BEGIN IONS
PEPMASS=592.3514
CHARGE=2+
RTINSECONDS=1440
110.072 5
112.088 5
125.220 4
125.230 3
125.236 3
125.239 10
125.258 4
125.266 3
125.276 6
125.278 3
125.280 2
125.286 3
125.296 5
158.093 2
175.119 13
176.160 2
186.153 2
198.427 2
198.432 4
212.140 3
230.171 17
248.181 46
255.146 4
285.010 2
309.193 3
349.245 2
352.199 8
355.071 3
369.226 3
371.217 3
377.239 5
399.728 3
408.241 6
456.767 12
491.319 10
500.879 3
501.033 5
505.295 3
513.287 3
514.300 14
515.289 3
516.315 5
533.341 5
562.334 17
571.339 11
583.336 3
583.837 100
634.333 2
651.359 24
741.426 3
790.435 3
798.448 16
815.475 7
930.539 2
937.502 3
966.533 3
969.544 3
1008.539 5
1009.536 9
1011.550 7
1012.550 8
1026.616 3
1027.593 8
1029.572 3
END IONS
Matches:
#1 (tmt)-FRPAGGPPR - fairly high
Modifications: a TMT 6/10/11-plex tag on the N-terminus
Molecular formula: C51[13C]4H87N16[15N]O12
Theoretical neutral mass: 1182.6825 Da
Error: +4.9 ppm
Cleavages seen: 5 of 8
From protein: 40S ribosomal protein S26 (rps26, A0A8C5F4T6)
Taxon: Gadus morhua
Neutral mass: 1182.688 Da
Peak identities: {"R-NH3 immonium": 112.088, "y1-NH3": 158.093, "y1": 175.119, "whole tag": 230.171, "y2-NH3": 255.146, "a1": 349.245, "y3-NH3": 352.199, "y3": 369.226, "b5-NH3^2+": 371.217, "b1": 377.239, "b6-NH3^2+": 399.728, "b6^2+": 408.241, "b7^2+": 456.767, "b8^2+": 505.295, "b2-NH3": 516.315, "b2": 533.341, "precursor-NH3^2+": 583.837, "y7-NH3": 634.333, "y7": 651.359, "b5-NH3": 741.426, "y8-NH3": 790.435, "b6-NH3": 798.448, "b6": 815.475}

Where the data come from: Species sampled: Gadus morhua. The sample: material: liver. The proteins were cleaved with trypsin. Measured on Q Exactive (HCD).